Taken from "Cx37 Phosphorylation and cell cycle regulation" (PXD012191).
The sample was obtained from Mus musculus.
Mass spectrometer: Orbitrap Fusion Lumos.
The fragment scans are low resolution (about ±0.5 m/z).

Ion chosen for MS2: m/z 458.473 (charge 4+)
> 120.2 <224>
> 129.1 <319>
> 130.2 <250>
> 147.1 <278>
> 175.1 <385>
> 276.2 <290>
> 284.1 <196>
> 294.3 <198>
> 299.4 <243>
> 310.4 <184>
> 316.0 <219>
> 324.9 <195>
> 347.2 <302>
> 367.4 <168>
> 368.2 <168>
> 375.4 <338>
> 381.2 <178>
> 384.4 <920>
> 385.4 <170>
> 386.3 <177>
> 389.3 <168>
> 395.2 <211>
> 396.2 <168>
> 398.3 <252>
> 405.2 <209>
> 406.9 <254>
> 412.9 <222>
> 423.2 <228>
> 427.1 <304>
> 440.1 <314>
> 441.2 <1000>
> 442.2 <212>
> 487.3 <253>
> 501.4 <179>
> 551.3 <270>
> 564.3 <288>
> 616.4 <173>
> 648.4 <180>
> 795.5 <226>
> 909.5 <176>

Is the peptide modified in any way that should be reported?
Yes, the peptide bears oxidation on M13.

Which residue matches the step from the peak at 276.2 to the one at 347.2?
The two peaks differ by 71.0; this matches alanine (A), residue mass 71.0.

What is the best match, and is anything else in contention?
RKTDFFIGGEEGM[+15.9949]AEK (0.99)

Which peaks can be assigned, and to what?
[(120.2, "immonium F"), (129.1, "a1 or y1-H2O"), (147.1, "y1"), (276.2, "y2"), (324.9, "b5(2+)"), (347.2, "y3"), (368.2, "b3-H2O"), (386.3, "b3"), (398.3, "b6(2+)"), (405.2, "y7(2+)"), (501.4, "b4"), (551.3, "y5"), (648.4, "b5"), (795.5, "b6")]

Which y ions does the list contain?
y1, y2, y3, y5 and y7.